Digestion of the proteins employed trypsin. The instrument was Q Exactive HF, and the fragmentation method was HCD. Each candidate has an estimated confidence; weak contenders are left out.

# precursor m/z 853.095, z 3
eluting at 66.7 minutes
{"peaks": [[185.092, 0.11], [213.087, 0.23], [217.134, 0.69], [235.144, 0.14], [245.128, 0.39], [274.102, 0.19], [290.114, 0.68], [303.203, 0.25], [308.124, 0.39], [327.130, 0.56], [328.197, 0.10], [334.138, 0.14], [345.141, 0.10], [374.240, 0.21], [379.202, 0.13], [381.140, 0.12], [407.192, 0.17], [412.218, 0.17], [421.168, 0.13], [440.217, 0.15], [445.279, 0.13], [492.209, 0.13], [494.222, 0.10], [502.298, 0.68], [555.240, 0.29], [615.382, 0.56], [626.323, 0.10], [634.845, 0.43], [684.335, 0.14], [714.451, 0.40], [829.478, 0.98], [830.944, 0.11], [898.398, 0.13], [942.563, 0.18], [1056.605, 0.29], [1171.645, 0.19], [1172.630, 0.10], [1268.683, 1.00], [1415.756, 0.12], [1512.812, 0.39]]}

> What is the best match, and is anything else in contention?
GSYVASDAFFPFPDNIDVLGAAGVK (confidence 99%)

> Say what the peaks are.
185.09 int(PD-CO)
213.09 int(PD)
217.13 int(FP-CO)
245.13 int(FP)
274.10 int(ASD)
290.11 b3-H2O+
303.20 y3+
308.12 b3+
327.13 int(PDN)
334.14 int(DAF)
345.14 int(ASDA)
374.24 y4+
407.19 b4+
440.22 int(PDNI)
445.28 y5+
502.30 y6+
555.24 int(PDNID)
615.38 y7+
634.85 y13++
684.34 int(PFPDNI)
714.45 y8+
829.48 y9+
898.40 b9+
942.56 y10+
1056.61 y11+
1268.68 y13+
1415.76 y14+
1512.81 y15+

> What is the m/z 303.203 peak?
At m/z 303.203 the ion is y3+, which denotes the last 3 residues (GVK), charge 1+.